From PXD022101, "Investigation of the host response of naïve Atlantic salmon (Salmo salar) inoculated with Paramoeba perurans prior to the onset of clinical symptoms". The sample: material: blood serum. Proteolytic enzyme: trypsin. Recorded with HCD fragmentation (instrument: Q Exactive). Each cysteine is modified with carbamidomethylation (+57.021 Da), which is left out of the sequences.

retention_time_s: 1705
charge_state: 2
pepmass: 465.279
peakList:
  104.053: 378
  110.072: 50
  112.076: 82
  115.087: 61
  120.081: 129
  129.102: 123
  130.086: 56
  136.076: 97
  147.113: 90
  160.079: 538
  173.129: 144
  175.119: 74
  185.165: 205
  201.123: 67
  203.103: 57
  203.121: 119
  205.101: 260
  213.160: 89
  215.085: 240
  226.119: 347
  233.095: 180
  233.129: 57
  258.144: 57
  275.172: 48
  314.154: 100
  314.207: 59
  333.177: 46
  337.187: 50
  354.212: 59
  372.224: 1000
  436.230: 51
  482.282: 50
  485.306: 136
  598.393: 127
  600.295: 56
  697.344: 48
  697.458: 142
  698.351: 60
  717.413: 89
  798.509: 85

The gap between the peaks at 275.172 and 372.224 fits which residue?
The interval measures 97.052 and matches proline (P), residue mass 97.053.

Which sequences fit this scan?
MTVLLPQK
Reliability: 99%
Could also be: none

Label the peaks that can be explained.
147.113: y1, 275.172: y2, 372.224: y3, 485.306: y4, 598.393: y5, 697.458: y6, 798.509: y7, 233.095: b2, 129.102: y1-18, 130.086: y1-17, 258.144: y2-17, 354.212: y3-18, 215.085: b2-18, 314.154: b3-18, 205.101: a2, 173.129: internal TV-28, 185.165: internal VL-28, 201.123: internal TV, 213.160: internal VL, 226.119: internal PQ, 314.207: internal TVL, 104.053: imm(M)

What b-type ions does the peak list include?
b2.